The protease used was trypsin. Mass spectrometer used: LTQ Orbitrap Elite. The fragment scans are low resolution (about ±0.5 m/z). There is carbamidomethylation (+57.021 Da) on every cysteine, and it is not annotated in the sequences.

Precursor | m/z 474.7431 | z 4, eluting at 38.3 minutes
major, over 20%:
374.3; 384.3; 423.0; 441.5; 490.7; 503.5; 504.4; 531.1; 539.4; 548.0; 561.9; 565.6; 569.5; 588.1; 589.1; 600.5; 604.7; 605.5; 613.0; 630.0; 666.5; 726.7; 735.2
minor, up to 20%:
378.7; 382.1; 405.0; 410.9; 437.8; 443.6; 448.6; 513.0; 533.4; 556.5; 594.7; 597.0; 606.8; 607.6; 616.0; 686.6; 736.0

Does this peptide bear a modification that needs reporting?
None to report.

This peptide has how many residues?
Residues: 16.

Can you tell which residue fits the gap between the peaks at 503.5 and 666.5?
Delta = 163.0; match: tyrosine (Y) (residue mass 163.1).

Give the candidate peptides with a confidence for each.
1. PDSKPFSLQETYEAKR [99%]

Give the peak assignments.
- y12++, 735.2
- y4, 503.5
- y15+++, 600.5
- y3, 374.3
- y10++, 613.0
- y5, 666.5
- y12+++, 490.7
- b10++, 565.6
- y9++, 569.5
- y8++, 513.0
- b11++, 616.0
- y11++, 686.6

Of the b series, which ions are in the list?
b10 and b11.

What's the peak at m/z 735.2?
Assignment for m/z 735.2: y12++, i.e. the last 12 residues (PFSLQETYEAKR), charge 2+.

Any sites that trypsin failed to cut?
Missed cleavage count: 1; located after K15.